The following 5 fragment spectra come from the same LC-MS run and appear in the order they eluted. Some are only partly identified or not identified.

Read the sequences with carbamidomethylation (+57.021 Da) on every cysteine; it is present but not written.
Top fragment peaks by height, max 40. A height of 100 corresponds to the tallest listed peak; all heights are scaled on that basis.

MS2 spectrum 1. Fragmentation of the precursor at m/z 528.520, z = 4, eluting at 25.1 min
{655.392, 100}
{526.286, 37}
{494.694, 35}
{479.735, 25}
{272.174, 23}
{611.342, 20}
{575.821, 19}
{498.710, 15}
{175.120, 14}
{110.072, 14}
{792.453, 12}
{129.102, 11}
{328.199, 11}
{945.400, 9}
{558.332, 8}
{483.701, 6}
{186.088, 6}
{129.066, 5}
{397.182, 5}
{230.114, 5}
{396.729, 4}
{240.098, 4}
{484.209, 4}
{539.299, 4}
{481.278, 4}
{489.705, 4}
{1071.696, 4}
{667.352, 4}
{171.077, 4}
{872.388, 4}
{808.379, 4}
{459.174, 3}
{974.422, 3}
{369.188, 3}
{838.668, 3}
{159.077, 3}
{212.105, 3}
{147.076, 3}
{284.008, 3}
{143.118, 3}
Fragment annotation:
* 175.120 = y1 +R
* 558.332 = y5
* 655.392 = y6 +P
* 328.199 = y6++
* 792.453 = y7 +H
* 396.729 = y7++
* 526.286 = y10++ +STA
* 575.821 = y11++ +V
* 611.342 = y12++ +A
* 872.388 = b9-H2O
* 147.076 = a2
* 159.077 = TG internal
* 186.088 = GQ internal
* 212.105 = TQ-H2O internal
* 230.114 = TQ internal
* 397.182 = STAH internal
* 481.278 = PPTGK internal
* 110.072 = imm H
Best candidate: SSTQEATGQAVSTAHPPTGKR
Estimated confidence: fairly high, 90%
Modifications: none
Molecular formula: C86H143N29O33
Monoisotopic mass: 2110.0403 Da

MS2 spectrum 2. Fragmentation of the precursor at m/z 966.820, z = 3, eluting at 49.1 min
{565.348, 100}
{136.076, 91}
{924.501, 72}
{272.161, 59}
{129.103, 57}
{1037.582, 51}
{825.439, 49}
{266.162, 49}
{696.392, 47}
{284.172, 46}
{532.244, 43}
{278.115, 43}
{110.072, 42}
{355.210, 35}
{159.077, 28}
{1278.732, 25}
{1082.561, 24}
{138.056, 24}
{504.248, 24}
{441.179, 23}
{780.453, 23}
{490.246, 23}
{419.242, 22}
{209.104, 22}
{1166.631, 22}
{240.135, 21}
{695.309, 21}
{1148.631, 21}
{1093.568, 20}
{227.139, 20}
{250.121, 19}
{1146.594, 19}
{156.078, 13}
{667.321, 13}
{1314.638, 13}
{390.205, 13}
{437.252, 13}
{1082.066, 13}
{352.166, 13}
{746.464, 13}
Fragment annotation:
* 284.172 = y2 +HK
* 355.210 = y3 +A
* 565.348 = y5 +PL
* 696.392 = y6 +M
* 825.439 = y7 +E
* 924.501 = y8 +V
* 1037.582 = y9 +I
* 1278.732 = y11 +LQ
* 1093.568 = y18++
* 159.077 = b2 +TG
* 272.161 = b3 +L
* 129.103 = y1-H2O
* 266.162 = y2-H2O
* 1148.631 = y10-NH3
* 532.244 = b5-NH3
* 695.309 = b6-NH3
* 209.104 = AH internal
* 250.121 = YN-CO internal
* 278.115 = YN internal
* 419.242 = PLAH internal
* 441.179 = YNY internal
* 110.072 = imm H
* 136.076 = imm Y
Best candidate: TGLYNYYDDEKEKLQIVEMPLAHK selected as M+1
Estimated confidence: medium, 75%
Also possible: TGLYN[Deamidated]YYDDEKEKLQIVEMPLAHK - very low, 10%
The 1 Da shift has two readings: isotope or deamidation.

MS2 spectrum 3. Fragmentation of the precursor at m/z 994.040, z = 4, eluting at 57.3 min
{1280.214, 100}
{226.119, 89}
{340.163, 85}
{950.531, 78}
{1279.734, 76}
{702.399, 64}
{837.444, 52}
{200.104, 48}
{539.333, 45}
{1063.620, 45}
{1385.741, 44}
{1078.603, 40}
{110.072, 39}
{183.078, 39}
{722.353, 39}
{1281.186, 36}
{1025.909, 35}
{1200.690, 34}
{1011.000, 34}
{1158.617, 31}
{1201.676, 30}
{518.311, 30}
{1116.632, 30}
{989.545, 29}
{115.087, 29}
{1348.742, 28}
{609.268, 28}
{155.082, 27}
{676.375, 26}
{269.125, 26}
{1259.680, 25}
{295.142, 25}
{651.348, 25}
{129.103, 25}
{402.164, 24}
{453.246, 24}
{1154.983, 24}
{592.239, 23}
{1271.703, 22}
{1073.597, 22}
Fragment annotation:
* 651.348 = y5
* 837.444 = y7 +SV
* 950.531 = y8 +L
* 1063.620 = y9 +I
* 1200.690 = y10 +H
* 1385.741 = y12 +GQ
* 1116.632 = y20++
* 1280.214 = y23++ +PQ[Deamidated]T
* 1348.742 = y24++ +H
* 200.104 = b2 +QA
* 129.103 = y1-H2O
* 1158.617 = y21-NH3++
* 1271.703 = y23-NH3++
* 183.078 = b2-NH3
* 269.125 = b3-H2O
* 609.268 = b6-NH3
* 722.353 = b7-NH3
* 1259.680 = b13-H2O
* 989.545 = precursor-H2O++++
* 155.082 = PG internal
* 226.119 = PQ internal
* 340.163 = PQN internal
* 453.246 = PQNL internal
* 518.311 = PGLLH internal
* 110.072 = imm H
Best candidate: QASPQNLGTPGLLHPQ[Deamidated]TSPLLHSLVGQHILSVQQFTK
Estimated confidence: medium, 75%
Also possible: QASPQNLGTPGLLHPQTSPLLHSLVGQHILSVQQFTK selected as M+1 - very low, 5%

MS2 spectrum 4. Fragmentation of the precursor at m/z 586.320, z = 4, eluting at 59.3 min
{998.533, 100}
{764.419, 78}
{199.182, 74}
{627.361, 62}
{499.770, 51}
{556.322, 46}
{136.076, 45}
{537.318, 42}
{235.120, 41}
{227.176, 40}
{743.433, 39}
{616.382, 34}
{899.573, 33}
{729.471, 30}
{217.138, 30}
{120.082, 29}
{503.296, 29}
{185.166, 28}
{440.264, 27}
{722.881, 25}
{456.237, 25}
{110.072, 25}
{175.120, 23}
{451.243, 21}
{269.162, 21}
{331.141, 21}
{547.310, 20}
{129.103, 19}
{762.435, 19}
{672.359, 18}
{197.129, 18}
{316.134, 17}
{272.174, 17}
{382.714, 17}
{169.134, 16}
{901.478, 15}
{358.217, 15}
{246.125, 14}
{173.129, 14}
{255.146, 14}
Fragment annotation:
* 175.120 = y1 +R
* 272.174 = y2 +P
* 556.322 = y5 +GLN
* 627.361 = y6 +A
* 764.419 = y7 +H
* 382.714 = y7++
* 901.478 = y8 +H
* 451.243 = y8++
* 998.533 = y9 +P
* 499.770 = y9++
* 672.359 = y12++ +TML
* 722.881 = y13++ +T
* 227.176 = b2 +LL
* 358.217 = b3 +M
* 255.146 = y2-NH3
* 199.182 = a2
* 235.120 = PH internal
* 110.072 = imm H
Best candidate: LLMLQN[Deamidated]ALTTMLPHHAGLNPR
Estimated confidence: low, 60%
Also possible: LLMLQ[Deamidated]NALTTMLPHHAGLNPR - very low, 30%
The site of the modification is ambiguous.

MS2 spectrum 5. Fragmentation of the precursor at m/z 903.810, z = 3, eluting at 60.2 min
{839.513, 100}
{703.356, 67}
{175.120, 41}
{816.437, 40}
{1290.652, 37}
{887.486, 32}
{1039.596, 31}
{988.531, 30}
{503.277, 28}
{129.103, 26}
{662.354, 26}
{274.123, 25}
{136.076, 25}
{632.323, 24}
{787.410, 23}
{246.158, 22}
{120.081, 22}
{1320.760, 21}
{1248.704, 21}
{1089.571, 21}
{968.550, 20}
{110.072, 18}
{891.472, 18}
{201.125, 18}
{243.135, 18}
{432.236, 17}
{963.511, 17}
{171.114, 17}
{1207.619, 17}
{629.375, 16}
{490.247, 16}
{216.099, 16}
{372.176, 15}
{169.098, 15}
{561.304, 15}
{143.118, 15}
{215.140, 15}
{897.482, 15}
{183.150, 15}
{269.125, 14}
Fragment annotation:
* 175.120 = y1 +R
* 629.375 = y5
* 839.513 = y7 +PL
* 968.550 = y8 +E
* 1039.596 = y9 +A
* 1320.760 = y12 +PAL
* 887.486 = y18++
* 897.482 = precursor-H2O+++
* 269.125 = PGN internal
* 136.076 = imm Y
Best candidate: MEYDGILIAGGPGNPALAEPLIQNVR selected as M+1
Estimated confidence: fairly high, 90%
Modifications: none
Molecular formula: C120H194N32O37S
Monoisotopic mass: 2707.4003 Da

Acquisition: The sample analysed here came from Homo sapiens. The proteins underwent trypsin digestion. The experiment used HCD for fragmentation.